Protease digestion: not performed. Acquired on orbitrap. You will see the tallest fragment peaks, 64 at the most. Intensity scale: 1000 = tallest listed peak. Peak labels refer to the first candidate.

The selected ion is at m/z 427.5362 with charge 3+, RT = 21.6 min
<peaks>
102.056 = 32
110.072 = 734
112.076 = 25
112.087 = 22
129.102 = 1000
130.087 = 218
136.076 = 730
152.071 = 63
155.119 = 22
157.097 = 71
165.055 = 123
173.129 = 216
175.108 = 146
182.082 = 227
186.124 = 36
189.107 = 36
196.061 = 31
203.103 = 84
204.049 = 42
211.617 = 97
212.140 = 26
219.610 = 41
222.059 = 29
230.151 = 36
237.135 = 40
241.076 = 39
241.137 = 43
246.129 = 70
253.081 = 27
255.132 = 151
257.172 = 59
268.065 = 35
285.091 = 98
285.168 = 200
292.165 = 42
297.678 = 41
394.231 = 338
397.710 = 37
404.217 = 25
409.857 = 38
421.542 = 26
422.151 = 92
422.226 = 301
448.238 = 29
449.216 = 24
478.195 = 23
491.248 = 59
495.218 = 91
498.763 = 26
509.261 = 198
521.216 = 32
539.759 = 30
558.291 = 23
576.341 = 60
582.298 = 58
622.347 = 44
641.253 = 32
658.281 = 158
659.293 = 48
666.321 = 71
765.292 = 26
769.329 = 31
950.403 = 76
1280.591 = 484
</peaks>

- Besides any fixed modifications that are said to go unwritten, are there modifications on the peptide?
  None.

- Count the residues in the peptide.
  11 residues long.

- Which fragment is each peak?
  m/z 182.082: y1
m/z 285.091: y2
m/z 422.151: y3
m/z 521.216: y4
m/z 765.292: y6
m/z 950.403: y8
m/z 539.759: y9++
m/z 203.103: b2
m/z 498.763: b9++
m/z 157.097: b3-H2O++
m/z 175.108: a2
m/z 1280.591: precursor
m/z 102.056: E immonium
m/z 110.072: H immonium
m/z 136.076: Y immonium

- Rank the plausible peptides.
  TTKGKEDVHCY
ID confidence: 0.99
Other contenders: none

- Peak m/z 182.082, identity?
  Identity of m/z 182.082: y1 - the last residue (Y), charge 1+.